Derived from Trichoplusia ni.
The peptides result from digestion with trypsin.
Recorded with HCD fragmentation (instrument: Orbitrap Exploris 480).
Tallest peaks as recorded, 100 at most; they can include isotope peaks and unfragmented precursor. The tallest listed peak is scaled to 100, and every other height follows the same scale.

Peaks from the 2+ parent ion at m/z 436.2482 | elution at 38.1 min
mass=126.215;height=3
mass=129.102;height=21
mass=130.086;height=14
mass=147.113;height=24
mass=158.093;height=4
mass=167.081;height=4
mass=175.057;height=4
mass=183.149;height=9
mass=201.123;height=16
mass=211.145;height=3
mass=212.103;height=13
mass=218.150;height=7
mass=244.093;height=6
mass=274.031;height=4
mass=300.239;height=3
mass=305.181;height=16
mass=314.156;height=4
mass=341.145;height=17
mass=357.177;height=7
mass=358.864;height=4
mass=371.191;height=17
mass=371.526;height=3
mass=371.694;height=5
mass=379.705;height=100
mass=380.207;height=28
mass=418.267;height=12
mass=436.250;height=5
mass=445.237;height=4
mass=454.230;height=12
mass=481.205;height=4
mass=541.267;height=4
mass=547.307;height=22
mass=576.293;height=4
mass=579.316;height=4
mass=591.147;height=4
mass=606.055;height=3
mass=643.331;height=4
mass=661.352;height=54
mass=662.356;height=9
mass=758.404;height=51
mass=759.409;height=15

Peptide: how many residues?
Its length is 8 residues.

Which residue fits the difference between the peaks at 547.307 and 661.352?
The gap equals 114.045 and corresponds to asparagine (N), which has a residue mass of 114.043.

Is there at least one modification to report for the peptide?
No, nothing to report.

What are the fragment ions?
- y(1), 147.11
- y(2), 218.15
- y(3), 305.18
- y(4), 418.27
- y(5), 547.31
- y(6), 661.35
- y(7), 758.40
- y(7)++, 379.71
- b(2), 211.15
- b(4), 454.23
- y(1)-H2O, 129.10
- y(1)-NH3, 130.09
- y(2)-NH3, 201.12
- y(7)-NH3++, 371.19
- a(2), 183.15
- precursor++, 436.25
- PN internal, 212.10
- NE internal, 244.09
- PNE internal, 341.15
- NEL internal, 357.18
- y(7)-NH3++ isotope, 371.69
- y(7)++ isotope, 380.21
- y(6) isotope, 662.36
- y(7) isotope, 759.41

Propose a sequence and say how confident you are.
LPNELSAK (confidence 99%)